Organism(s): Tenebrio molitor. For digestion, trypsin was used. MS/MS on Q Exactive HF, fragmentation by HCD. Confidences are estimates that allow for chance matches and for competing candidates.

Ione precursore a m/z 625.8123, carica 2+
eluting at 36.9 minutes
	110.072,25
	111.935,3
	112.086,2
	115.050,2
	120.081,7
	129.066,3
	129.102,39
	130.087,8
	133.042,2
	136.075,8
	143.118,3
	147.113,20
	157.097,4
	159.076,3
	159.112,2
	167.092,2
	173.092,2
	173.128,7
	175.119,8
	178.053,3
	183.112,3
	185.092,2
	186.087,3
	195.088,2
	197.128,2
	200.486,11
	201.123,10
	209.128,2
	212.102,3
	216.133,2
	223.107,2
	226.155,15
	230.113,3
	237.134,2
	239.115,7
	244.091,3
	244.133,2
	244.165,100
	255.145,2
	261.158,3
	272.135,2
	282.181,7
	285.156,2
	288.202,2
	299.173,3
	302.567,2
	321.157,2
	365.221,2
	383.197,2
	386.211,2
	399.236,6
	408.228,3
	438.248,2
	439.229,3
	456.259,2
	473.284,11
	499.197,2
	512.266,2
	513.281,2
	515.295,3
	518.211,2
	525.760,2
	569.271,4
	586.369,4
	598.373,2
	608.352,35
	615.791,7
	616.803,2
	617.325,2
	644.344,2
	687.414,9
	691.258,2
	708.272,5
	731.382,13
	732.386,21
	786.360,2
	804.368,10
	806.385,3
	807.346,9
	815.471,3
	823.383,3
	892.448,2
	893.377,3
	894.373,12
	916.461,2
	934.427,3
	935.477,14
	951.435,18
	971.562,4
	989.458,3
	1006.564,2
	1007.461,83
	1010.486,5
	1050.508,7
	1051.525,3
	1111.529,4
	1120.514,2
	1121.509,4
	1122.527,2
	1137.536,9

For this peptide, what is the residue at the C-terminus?
Lysine, i.e. K.

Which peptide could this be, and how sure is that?
1. ISVFC[Carbamidomethyl]ERDPK (99%)

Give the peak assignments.
244.165 y2; 1007.461 b8; 129.102 y1-H2O; 147.113 y1; 951.435 y7; 226.155 y2-H2O; 804.368 y6; 201.123 b2; 1137.536 y9; 130.087 y1-NH3; 173.128 a2; 1050.508 y8; 282.181 b3-H2O; 120.081 F immonium; 569.271 y9^2; 183.112 b2-H2O; 515.295 y4; 989.458 b8-H2O; 272.135 int. RD; 616.803 parent-H2O^2; 786.360 y6-H2O; 112.086 R-NH3 immonium; 525.760 y8^2; 133.042 C(cam) immonium; 1120.514 y9-NH3